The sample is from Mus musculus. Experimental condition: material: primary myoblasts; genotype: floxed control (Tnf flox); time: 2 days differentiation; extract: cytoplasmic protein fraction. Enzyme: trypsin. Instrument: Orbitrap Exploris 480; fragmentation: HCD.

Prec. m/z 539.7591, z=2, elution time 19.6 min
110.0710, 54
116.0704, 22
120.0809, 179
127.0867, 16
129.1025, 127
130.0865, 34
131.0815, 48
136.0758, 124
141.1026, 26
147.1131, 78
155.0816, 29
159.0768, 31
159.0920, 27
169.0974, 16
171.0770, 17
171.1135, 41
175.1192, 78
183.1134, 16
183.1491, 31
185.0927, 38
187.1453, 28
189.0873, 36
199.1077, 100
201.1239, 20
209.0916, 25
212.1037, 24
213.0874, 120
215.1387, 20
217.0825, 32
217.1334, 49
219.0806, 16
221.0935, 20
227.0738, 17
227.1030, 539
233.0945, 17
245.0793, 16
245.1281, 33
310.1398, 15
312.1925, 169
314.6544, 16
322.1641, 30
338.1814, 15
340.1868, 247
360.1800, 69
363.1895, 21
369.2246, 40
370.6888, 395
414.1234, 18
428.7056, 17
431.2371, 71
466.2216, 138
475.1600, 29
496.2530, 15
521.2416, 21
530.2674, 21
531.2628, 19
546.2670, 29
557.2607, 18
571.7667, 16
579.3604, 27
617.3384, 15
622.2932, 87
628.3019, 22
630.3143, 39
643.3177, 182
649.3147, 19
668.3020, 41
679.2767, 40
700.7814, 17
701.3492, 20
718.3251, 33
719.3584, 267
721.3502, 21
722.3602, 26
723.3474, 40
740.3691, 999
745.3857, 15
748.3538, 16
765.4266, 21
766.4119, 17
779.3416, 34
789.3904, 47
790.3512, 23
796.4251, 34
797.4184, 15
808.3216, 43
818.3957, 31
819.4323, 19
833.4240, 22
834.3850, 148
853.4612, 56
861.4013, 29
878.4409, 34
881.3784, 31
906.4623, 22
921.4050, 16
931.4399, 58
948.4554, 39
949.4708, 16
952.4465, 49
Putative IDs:
* FPDPTASSEK - confident, 99%
Backbone bonds with an ion: 5 of 9
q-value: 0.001
Source protein: Protein Niban 1 (Niban1, Q3UW53)
Measured neutral mass: 1077.504 Da
Order not shown by the fragments: P4-S7, S8-E9
Peak labels:
m/z 120.0809: immonium F
m/z 129.1025: y(1)-H2O
m/z 130.0865: y(1)-NH3
m/z 147.1131: y(1)
m/z 217.1334: a(2)
m/z 245.1281: b(2)
m/z 360.1800: y(7)(2+)
m/z 363.1895: y(3)
m/z 466.2216: y(9)(2+)
m/z 701.3492: y(7)-H2O
m/z 719.3584: y(7)
m/z 834.3850: y(8)
m/z 931.4399: y(9)